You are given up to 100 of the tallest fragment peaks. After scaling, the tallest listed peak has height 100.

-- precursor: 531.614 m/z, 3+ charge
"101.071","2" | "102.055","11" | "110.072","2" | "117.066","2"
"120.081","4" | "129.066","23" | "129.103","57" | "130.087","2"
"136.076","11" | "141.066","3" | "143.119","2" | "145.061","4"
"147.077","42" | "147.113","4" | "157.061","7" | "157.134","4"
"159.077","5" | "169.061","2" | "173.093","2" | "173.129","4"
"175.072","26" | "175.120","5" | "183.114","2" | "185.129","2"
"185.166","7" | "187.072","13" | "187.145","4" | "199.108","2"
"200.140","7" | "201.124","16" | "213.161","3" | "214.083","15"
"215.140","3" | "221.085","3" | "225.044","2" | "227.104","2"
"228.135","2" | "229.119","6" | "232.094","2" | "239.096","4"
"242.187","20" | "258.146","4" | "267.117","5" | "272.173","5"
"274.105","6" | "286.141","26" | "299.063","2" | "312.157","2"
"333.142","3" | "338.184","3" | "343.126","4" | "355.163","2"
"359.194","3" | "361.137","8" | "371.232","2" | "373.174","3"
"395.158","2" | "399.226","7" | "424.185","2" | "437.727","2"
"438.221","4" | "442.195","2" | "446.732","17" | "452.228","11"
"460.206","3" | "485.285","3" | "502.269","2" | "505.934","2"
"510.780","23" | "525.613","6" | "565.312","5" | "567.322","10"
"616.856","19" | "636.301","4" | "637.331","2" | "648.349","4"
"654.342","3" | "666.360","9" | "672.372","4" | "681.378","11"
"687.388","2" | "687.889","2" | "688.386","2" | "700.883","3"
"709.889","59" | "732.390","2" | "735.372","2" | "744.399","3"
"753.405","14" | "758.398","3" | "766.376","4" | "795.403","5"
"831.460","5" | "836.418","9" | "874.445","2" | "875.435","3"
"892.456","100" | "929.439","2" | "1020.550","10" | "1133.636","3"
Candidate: SSGEVLKPETINYR - firm
Modifications: none
Elemental formula: C69H113N19O24
Theoretical neutral mass: 1591.8206 Da
Bonds covered: 13 of 13
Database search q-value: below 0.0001
Stretches of unproven order: none
Ions assigned: 175.12 y1 +R, 338.18 y2 +Y, 452.23 y3 +N, 565.31 y4 +I, 666.36 y5 +T, 795.40 y6 +E, 892.46 y7 +P, 446.73 y7++, 1020.55 y8 +K, 510.78 y8++, 1133.64 y9 +L, 567.32 y9++, 616.86 y10++ +V, 681.38 y11++ +E, 709.89 y12++ +G, 753.41 y13++ +S, 175.07 b2 +SS, 232.09 b3 +G, 361.14 b4 +E, 460.21 b5 +V, 648.35 y5-H2O, 874.45 y7-H2O, 875.44 y7-NH3, 437.73 y7-H2O++, 438.22 y7-NH3++, 502.27 y8-NH3++, 672.37 y11-H2O++, 700.88 y12-H2O++, 744.40 y13-H2O++, 157.06 b2-H2O, 214.08 b3-H2O, 343.13 b4-H2O, 442.20 b5-H2O, 147.08 a2, 333.14 a4, 525.61 precursor-H2O+++, 117.07 internal-SG-CO, 145.06 internal-SG, 159.08 internal-GE-CO, 169.06 internal-GE-H2O, 185.17 internal-VL-CO, 187.07 internal-GE, 187.15 internal-TI-CO, 199.11 internal-PE-CO, 200.14 internal-IN-CO, 201.12 internal-EV-CO, 213.16 internal-VL, 215.14 internal-TI, 227.10 internal-PE, 228.14 internal-IN, 229.12 internal-EV, 242.19 internal-LK, 274.11 internal-SGE, 286.14 internal-GEV, 373.17 internal-SGEV, 399.23 internal-GEVL, 102.06 imm E, 136.08 imm Y

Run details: The sample: organism: mouse cecal microbiota; treatment: 100% U-13C glucose labelling; medium: deoxygenated M9 medium with 0.3 g/L sodium thioglycolate; setting: anaerobic incubation. The digesting enzyme was trypsin. Fragmentation by HCD; spectra measured on Orbitrap Fusion Lumos.